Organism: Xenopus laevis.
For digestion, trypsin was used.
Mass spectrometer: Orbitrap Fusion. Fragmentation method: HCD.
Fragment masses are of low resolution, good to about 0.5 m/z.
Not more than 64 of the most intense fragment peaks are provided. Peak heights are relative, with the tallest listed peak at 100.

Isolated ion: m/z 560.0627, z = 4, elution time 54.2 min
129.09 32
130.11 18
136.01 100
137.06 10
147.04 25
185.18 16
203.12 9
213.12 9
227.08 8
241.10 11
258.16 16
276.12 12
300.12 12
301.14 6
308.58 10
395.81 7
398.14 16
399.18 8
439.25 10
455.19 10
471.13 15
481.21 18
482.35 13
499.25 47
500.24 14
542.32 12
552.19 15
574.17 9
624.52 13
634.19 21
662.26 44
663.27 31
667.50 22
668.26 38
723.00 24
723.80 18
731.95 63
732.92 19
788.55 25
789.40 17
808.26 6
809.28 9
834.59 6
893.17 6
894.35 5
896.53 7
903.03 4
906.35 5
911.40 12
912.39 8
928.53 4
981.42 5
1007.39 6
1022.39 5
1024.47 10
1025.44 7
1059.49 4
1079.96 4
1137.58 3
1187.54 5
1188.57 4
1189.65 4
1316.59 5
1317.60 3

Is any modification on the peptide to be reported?
No, none.

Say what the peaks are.
147.04 [y1 +K], 276.12 [y2 +E], 439.25 [y3 +Y], 552.19 [y4 +L], 668.26 [y11++], 731.95 [y12++ +Q], 788.55 [y13++ +L], 398.14 [b3 +RIQ], 499.25 [b4 +T], 662.26 [b5 +Y], 981.42 [b16++], 258.16 [y2-H2O], 1316.59 [y11-H2O], 723.00 [y12-H2O++], 911.40 [y15-H2O++], 481.21 [b4-H2O], 834.59 [b14-H2O++], 129.09 [a1 or y1-H2O], 624.52 [y10++ or b10++], 136.01 [immonium Y], 500.24 [b4 iso1]

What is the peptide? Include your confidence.
RIQTYLQSTRPIIDLYEK [very high, 99%]